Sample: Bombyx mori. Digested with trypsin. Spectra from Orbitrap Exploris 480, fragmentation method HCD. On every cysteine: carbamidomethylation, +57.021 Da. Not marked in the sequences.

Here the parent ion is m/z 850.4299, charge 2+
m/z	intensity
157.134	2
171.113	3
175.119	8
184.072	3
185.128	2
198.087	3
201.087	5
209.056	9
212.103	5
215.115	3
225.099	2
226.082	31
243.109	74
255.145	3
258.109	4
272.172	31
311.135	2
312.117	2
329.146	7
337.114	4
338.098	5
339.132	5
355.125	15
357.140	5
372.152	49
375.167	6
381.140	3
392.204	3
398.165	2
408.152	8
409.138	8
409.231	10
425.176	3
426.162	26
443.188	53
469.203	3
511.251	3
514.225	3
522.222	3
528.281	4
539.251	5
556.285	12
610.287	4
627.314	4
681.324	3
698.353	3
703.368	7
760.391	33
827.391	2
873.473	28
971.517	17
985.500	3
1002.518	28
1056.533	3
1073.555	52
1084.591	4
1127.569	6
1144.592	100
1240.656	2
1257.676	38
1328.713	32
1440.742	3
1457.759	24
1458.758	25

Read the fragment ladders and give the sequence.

With m/z 850.4299 and charge 2+, the precursor has a neutral mass of 1698.845 Da.

y ions, from the C-terminus, starting at water plus a proton (19.018):
y1 175.119: +156.101 = R
y2 272.172: +97.053 = P
y3 409.231: +137.059 = H
y5 703.368: +294.137 = perhaps F + F
y6 760.391: +57.023 = G
y7 873.473: +113.082 = L/I
y8 1002.518: +129.045 = E
y9 1073.555: +71.037 = A
y10 1144.592: +71.037 = A
y11 1257.676: +113.084 = L/I
y12 1328.713: +71.037 = A
y13 1457.759: +129.046 = E
Remainder from the last y ion to MH+: 242.09 = possibly N + Q (order not shown)

The b ladder begins at 1.007 (a proton) and is read from the N-terminus:
b2 243.109: +242.102 = possibly N + Q (order not shown)
b3 372.152: +129.043 = E
b4 443.188: +71.036 = A
b6 627.314: +184.126 = possibly A + L/I (order not shown)
b7 698.353: +71.039 = A
b8 827.391: +129.038 = E

So far the sequence reads [gap 242.102]EALAAELG[gap 294.137]HPR, with masses in place of the unread parts. Any L could be I.

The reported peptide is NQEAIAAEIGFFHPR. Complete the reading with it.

NQ weighs 242.102, for the gap of 242.102.
FF weighs 294.137, for the gap of 294.137.
Total: 1698.848 Da calculated, 1698.845 Da from the precursor.

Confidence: high
Interpreted peaks: 175.119: y1, 272.172: y2, 409.231: y3, 703.368: y5, 760.391: y6, 873.473: y7, 1002.518: y8, 1073.555: y9, 1144.592: y10, 1257.676: y11, 1328.713: y12, 1457.759: y13, 243.109: b2, 372.152: b3, 443.188: b4, 627.314: b6, 698.353: b7, 827.391: b8, 255.145: y2-NH3, 392.204: y3-NH3, 985.500: y8-NH3, 1056.533: y9-NH3, 528.281: y9-H2O(2+), 1127.569: y10-NH3, 1240.656: y11-NH3, 225.099: b2-H2O, 226.082: b2-NH3, 355.125: b3-NH3, 425.176: b4-H2O, 426.162: b4-NH3, 539.251: b5-NH3, 610.287: b6-NH3, 681.324: b7-NH3, 215.115: a2, 157.134: int(AI-CO), 171.113: int(IG), 185.128: int(AI), 201.087: int(EA), 258.109: int(QE), 311.135: int(QEA-H2O), 329.146: int(QEA), 1458.758: y13 isotope